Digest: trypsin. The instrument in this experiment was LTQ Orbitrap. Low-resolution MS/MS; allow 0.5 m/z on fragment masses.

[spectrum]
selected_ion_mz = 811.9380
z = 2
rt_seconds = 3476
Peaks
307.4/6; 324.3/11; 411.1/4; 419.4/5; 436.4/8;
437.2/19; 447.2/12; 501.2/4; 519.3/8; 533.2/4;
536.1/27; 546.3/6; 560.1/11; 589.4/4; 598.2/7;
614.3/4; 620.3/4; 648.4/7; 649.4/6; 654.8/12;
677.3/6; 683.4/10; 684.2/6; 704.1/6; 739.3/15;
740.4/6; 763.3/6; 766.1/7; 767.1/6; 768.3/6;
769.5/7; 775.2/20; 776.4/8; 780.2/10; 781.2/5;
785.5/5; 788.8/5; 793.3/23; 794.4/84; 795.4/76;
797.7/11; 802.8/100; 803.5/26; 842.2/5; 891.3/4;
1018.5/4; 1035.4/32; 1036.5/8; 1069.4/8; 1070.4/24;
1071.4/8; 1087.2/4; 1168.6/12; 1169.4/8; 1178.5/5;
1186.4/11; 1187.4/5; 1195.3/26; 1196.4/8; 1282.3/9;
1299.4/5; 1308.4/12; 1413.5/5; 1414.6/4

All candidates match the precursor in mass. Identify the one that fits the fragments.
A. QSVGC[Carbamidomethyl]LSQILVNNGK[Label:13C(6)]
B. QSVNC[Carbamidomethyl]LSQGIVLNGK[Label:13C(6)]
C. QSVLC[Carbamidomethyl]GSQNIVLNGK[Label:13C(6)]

C, i.e. QSVLC[Carbamidomethyl]GSQNIVLNGK[Label:13C(6)]. b and y ions that find a matching peak: 9 for A, 13 for B and 16 for C.

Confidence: almost certain
Peak labels: 324.3 = y3+ | 437.2 = y4+ | 536.1 = y5+ | 763.3 = y7+ | 891.3 = y8+ | 1035.4 = y10+ | 1195.3 = y11+ | 598.2 = y11++ | 1308.4 = y12+ | 654.8 = y12++ | 1087.2 = b10+ | 1186.4 = b11+ | 1299.4 = b12+ | 1413.5 = b13+ | 519.3 = y5-NH3+ | 1018.5 = y10-NH3+ | 1178.5 = y11-NH3+ | 411.1 = b4-NH3+ | 842.2 = b8-H2O+ | 1069.4 = b10-H2O+ | 1070.4 = b10-NH3+ | 560.1 = a5+ | 802.8 = prec-H2O++ | 1036.5 = y10+ M+1 | 1071.4 = b10-NH3+ M+1 | 1187.4 = b11+ M+1 | 1196.4 = y11+ M+1 | 1414.6 = b13+ M+1